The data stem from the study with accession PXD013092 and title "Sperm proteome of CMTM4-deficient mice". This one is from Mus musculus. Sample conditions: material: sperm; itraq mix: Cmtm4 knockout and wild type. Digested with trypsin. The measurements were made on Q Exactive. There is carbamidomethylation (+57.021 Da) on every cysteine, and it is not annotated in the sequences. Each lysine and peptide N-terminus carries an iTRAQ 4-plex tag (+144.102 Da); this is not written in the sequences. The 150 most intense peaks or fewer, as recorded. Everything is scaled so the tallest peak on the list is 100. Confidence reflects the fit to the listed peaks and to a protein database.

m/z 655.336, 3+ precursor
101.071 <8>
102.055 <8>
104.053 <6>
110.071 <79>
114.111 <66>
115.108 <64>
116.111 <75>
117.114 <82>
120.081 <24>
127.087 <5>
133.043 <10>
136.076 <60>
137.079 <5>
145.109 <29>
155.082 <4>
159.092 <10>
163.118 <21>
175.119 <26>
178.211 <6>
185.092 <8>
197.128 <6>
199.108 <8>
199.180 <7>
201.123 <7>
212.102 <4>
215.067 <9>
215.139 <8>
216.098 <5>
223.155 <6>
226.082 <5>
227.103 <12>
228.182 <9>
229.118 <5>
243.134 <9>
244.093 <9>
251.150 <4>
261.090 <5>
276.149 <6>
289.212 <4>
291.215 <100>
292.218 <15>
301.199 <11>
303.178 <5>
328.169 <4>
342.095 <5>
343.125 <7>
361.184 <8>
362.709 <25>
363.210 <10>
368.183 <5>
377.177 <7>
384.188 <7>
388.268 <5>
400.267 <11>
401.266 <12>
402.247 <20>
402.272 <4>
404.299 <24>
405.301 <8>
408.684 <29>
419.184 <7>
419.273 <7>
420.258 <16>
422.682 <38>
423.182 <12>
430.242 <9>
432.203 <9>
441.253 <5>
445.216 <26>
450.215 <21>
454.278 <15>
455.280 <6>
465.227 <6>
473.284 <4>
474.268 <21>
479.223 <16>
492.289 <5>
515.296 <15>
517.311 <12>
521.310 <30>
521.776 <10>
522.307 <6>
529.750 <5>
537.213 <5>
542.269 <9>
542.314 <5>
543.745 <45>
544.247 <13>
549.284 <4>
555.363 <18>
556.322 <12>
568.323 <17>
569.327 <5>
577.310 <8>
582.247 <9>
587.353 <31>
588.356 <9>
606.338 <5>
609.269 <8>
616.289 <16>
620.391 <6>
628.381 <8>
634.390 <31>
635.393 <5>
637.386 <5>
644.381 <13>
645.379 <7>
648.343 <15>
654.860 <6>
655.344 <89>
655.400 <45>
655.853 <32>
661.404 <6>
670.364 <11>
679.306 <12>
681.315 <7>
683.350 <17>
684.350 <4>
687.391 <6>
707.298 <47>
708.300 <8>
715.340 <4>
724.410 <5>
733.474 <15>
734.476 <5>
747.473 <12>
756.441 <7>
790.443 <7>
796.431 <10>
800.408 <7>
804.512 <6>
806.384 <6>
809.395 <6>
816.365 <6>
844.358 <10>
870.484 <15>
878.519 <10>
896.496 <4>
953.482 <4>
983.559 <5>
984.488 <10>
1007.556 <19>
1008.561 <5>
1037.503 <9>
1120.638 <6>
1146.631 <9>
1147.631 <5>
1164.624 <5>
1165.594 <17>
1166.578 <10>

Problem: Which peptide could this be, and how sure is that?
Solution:
- MSSPCHIEMILTEK: very high

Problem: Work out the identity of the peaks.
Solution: 102.06 is immonium E; 104.05 is immonium M; 110.07 is immonium H; 114.11 is tag reporter; 115.11 is tag reporter; 116.11 is tag reporter; 117.11 is tag reporter; 133.04 is immonium C(cam); 145.11 is cleaved tag; 276.15 is b1+; 291.22 is y1+; 292.22 is y1+ isotope; 402.25 is y2-H2O+; 420.26 is y2+; 422.68 is b6++; 423.18 is b6++ isotope; 432.20 is b3-H2O+; 450.22 is b3+; 479.22 is b7++; 521.31 is y3+; 543.75 is b8++; 544.25 is b8++ isotope; 609.27 is b9++; 634.39 is y4+; 635.39 is y4+ isotope; 679.31 is a5+; 707.30 is b5+; 708.30 is b5+ isotope; 747.47 is y5+; 816.37 is a6+; 844.36 is b6+; 878.52 is y6+; 1007.56 is y7+; 1008.56 is y7+ isotope; 1120.64 is y8+

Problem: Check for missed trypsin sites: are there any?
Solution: No site was missed.

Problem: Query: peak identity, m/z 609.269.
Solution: m/z 609.269 represents b9++, namely the first 9 residues (MSSPCHIEM), charge 2+.

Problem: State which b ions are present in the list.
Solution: b1, b3, b5, b6, b7, b8 and b9.